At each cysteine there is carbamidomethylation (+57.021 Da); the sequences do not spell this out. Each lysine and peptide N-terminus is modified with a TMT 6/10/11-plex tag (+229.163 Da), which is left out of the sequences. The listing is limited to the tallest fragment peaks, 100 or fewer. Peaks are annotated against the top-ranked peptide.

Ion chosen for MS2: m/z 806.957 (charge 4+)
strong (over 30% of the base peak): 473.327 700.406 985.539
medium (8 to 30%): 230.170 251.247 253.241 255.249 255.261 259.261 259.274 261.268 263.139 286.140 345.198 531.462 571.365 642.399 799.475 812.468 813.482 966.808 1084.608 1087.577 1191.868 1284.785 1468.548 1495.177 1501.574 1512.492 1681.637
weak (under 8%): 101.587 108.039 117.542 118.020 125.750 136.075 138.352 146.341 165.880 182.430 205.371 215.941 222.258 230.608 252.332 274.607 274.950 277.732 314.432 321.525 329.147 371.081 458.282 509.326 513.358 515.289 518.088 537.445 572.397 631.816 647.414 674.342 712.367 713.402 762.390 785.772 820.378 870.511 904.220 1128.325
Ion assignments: 473.327: y2, 572.397: y3, 1284.785: y7, 785.772: y17³⁺, 345.198: b1, 458.282: b2, 571.365: b3, 700.406: b4, 799.475: b5, 870.511: b6, 985.539: b7, 1084.608: b8, 812.468: y5-H2O, 286.140: int VAD, 329.147: int VDN, 713.402: int PKEE, 230.170: whole tag
Interpretation: DLLEVADVLNMAVDNVPKEEVPK (prob. 0.99)
Modifications: only the fixed ones; Calculated monoisotopic mass: 3223.7983 Da; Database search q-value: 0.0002; Protein match: GrpE protein homolog (MGAL_10B018564, A0A8B6D5P6); Precursor neutral mass: 3223.799 Da; Order taken from the database: L9-V16, P17-E20, P22-K23

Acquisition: Source species: Mytilus galloprovincialis. Sample details: material: oocytes; multiplexed conditions: seawater control, DMSO 1.5 M, ethylene glycol 1.5 M, each cryoprotectant with flash freezing or monitored slow freezing; fraction: 5. The peptides come from proteins digested with trypsin. MS used: LTQ Orbitrap Elite.